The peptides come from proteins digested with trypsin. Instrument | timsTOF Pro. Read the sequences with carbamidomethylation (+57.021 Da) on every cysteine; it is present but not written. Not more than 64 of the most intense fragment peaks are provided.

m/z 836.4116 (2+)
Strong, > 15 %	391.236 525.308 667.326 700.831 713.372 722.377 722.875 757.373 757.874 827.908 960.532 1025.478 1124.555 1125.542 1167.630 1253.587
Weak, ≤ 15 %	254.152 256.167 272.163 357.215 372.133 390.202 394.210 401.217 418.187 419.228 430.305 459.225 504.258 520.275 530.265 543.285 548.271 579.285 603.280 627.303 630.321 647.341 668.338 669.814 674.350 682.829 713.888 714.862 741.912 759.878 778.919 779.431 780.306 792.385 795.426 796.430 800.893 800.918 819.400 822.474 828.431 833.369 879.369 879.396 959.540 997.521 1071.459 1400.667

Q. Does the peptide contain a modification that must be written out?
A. Nope.

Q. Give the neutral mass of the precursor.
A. Neutral mass = 2 × (m/z − 1.00728) = 1670.809 Da.

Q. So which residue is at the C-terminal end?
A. Lysine, i.e. K.

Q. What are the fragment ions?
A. 504.258 (y4), 667.326 (y5), 795.426 (y6), 1025.478 (y8), 1124.555 (y9), 1253.587 (y10), 627.303 (y10²⁺), 1400.667 (y11), 700.831 (y11²⁺), 757.373 (y12²⁺), 800.893 (y13²⁺), 272.163 (b3), 419.228 (b4), 548.271 (b5), 647.341 (b6), 357.215 (y3-H2O), 792.385 (y13-NH3²⁺), 254.152 (b3-H2O), 401.217 (b4-H2O), 530.265 (b5-H2O), 391.236 (a4), 520.275 (a5), 827.908 (precursor-NH3²⁺), 390.202 (internal LFE), 757.874 (y12²⁺ M+1)

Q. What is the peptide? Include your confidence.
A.
- ASLFEVDDKYEEVK - 99%